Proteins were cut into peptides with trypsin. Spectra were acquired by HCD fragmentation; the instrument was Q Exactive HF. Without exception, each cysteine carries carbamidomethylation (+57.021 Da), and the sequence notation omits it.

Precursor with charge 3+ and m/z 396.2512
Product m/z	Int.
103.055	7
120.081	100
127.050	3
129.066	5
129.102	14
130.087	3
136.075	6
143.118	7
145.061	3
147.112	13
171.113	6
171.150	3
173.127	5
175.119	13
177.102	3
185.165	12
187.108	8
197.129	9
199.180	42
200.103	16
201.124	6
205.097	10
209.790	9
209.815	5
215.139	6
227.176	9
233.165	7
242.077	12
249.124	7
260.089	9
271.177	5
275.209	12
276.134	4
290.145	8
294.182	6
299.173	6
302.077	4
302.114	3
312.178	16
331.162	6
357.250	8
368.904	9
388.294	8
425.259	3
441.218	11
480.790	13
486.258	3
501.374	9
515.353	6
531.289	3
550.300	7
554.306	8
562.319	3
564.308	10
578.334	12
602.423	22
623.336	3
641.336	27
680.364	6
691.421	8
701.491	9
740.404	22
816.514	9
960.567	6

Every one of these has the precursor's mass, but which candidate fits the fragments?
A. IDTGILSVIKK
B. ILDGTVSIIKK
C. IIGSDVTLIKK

C, peptide IIGSDVTLIKK.

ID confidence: high
Annotation:
y1	147.112
y2	275.209
y3	388.294
y4	501.374
y5	602.423
y6	701.491
y7	816.514
y9	960.567
y9^2	480.790
b2	227.176
b5	486.258
y1-H2O	129.102
y1-NH3	130.087
a2	199.180
internal-GSD-H2O	242.077
internal-GSD	260.089